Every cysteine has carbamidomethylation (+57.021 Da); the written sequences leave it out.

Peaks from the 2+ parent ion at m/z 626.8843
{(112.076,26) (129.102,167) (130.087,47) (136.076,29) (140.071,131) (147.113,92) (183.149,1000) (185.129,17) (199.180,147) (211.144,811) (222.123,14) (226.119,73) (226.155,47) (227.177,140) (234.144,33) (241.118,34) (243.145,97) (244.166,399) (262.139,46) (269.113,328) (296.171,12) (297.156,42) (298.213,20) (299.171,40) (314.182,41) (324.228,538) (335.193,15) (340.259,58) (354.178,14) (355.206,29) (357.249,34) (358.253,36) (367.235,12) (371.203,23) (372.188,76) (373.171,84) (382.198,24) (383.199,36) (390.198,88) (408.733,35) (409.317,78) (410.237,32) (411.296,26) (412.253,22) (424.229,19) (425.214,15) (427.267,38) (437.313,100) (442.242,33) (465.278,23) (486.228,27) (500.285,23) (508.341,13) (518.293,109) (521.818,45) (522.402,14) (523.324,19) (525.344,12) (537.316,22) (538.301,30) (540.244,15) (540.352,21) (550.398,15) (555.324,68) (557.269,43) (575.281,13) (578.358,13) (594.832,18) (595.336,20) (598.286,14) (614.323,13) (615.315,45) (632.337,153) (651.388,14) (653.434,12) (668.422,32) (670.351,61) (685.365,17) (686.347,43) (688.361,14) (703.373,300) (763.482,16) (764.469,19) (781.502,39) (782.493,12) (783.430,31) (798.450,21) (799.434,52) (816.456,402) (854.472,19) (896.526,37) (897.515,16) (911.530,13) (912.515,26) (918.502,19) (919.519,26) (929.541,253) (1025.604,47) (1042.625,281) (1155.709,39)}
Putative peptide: PILILANKQDK (near certain)
Mods: none
Elemental formula: C57H101N15O16
Calculated monoisotopic mass: 1251.7551 Da
Mass error: -0.8 ppm
Explained intensity: 73%
Observed mass: 1251.754 Da
Explained peaks: 129.102 (y1-H2O) | 130.087 (y1-NH3) | 147.113 (y1) | 183.149 (a2) | 185.129 (internal LA) | 199.180 (internal IL-CO) | 211.144 (b2) | 227.177 (internal IL) | 243.145 (internal NK) | 262.139 (y2) | 298.213 (internal ILA) | 299.171 (internal LAN) | 314.182 (internal ANK) | 324.228 (b3) | 340.259 (internal ILI) | 371.203 (internal NKQ) | 372.188 (y3-H2O) | 373.171 (y3-NH3) | 390.198 (y3) | 408.733 (y7^2) | 409.317 (a4) | 411.296 (internal LILA) | 412.253 (internal ILAN) | 427.267 (internal LANK) | 437.313 (b4) | 442.242 (internal ANKQ) | 465.278 (y8^2) | 486.228 (internal NKQD) | 500.285 (y4-H2O) | 518.293 (y4) | 521.818 (y9^2) | 522.402 (a5) | 550.398 (b5) | 578.358 (y10^2) | 614.323 (y5-H2O) | 615.315 (y5-NH3) | 632.337 (y5) | 685.365 (y6-H2O) | 686.347 (y6-NH3) | 703.373 (y6) | 798.450 (y7-H2O) | 799.434 (y7-NH3) | 816.456 (y7) | 911.530 (y8-H2O) | 912.515 (y8-NH3) | 929.541 (y8) | 1025.604 (y9-NH3) | 1042.625 (y9) | 1155.709 (y10)

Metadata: Sample conditions: run type: standard. The experiment used HCD for fragmentation. No biological sample was used; the peptides were synthesised.